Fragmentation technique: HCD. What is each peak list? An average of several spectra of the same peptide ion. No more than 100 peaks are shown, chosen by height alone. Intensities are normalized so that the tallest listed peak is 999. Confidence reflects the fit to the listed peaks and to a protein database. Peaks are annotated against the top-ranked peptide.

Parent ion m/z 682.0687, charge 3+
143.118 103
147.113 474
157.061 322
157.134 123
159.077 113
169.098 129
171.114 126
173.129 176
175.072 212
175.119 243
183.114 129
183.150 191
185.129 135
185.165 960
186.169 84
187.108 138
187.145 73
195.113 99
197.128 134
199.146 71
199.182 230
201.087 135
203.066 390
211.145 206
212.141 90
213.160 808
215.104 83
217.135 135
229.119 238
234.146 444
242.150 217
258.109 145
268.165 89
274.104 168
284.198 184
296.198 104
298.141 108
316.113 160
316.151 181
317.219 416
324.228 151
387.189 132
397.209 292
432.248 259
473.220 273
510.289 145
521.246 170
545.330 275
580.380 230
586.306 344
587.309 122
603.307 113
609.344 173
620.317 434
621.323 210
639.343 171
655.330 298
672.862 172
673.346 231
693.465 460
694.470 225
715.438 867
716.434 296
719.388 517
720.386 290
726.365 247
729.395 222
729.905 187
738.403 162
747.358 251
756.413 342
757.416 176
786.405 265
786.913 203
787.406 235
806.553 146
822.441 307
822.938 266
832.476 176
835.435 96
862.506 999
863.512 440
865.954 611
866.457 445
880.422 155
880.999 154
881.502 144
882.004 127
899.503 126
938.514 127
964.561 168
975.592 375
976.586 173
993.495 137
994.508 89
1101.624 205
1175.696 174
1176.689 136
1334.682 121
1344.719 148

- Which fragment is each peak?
  147.113 -> y1 +K, 317.219 -> y3 +GI, 432.248 -> y4 +D, 545.330 -> y5 +L, 715.438 -> y7 +GI, 862.506 -> y8 +F, 975.592 -> y9 +L, 1175.696 -> y11 +SL, 832.476 -> y15^2, 880.999 -> y16^2 +P, 213.160 -> b2 +VI, 284.198 -> b3 +A, 609.344 -> b6 +PPM, 756.413 -> b7 +F, 964.561 -> y18-NH3^2, 738.403 -> b7-H2O, 938.514 -> b9-H2O, 185.165 -> a2, 473.220 -> PPMF internal, 586.306 -> PPMFI internal, 673.346 -> PPMFIS internal, 186.169 -> a2 isotope, 587.309 -> PPMFI internal isotope, 716.434 -> y7 isotope, 757.416 -> b7 isotope, 863.512 -> y8 isotope, 881.502 -> y16^2 isotope, 882.004 -> y16^2 2nd isotope, 976.586 -> y9 isotope, 1176.689 -> y11 isotope

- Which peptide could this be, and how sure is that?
  VIAPPMFISLLFGILDGIK
Posterior probability: 0.99
Other candidates: nothing close

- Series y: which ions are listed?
  y1, y3, y4, y5, y7, y8, y9, y11, y15 and y16.

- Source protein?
  Branched-chain amino acid permease BrnQ (brnQ, P0AD99), residues 370 to 388.